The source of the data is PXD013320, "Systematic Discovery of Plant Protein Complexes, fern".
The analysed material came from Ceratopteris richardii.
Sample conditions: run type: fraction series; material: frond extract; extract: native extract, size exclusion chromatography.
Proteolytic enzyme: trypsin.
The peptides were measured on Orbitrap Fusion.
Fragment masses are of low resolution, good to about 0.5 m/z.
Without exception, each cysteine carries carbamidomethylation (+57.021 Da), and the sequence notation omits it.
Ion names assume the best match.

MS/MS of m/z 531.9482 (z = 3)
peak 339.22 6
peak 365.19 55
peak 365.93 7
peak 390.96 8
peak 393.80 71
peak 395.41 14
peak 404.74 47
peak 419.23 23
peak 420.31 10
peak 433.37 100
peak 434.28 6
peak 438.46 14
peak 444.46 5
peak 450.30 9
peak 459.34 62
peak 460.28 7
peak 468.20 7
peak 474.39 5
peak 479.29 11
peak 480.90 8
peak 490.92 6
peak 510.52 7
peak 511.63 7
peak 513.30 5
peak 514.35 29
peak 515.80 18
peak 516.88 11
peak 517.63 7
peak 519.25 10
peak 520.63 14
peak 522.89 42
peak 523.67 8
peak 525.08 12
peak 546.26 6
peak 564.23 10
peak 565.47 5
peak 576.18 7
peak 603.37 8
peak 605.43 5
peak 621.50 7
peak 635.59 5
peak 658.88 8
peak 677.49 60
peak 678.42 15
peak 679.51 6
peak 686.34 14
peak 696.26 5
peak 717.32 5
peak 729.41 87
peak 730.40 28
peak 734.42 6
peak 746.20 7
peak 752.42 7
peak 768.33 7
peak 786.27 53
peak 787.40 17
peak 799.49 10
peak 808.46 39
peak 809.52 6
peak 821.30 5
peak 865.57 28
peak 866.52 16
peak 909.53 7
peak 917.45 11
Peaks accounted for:
y7: 729.41
y7^2: 365.19
y8 +G: 786.27
y8^2: 393.80
y9 +M: 917.45
y9^2: 459.34
y10^2 +I: 515.80
b6: 677.49
b6^2: 339.22
b7 +M: 808.46
b7^2: 404.74
b8 +G: 865.57
b8^2: 433.37
y9-18^2: 450.30
b6+i: 678.42
y7+i: 730.40
y8+i: 787.40
b7+i: 809.52
b8+i: 866.52
Sequence: LHTIVIMGPSDEGPK
Conf.: 99%
Also possible: none
Modified residues: none
Elemental formula: C70H116N18O22S
Theoretical neutral mass: 1592.8232 Da
Precursor mass error: -0.3 ppm
Share of listed intensity explained: 63%
Cleavages seen: 4 of 14
From protein: PITH domain-containing protein (KP509_33G013600, A0A8T2QP74)
Residues: 69-83
Protein's organism: Ceratopteris richardii
Stretches of unproven order: L1-V5, P9-K15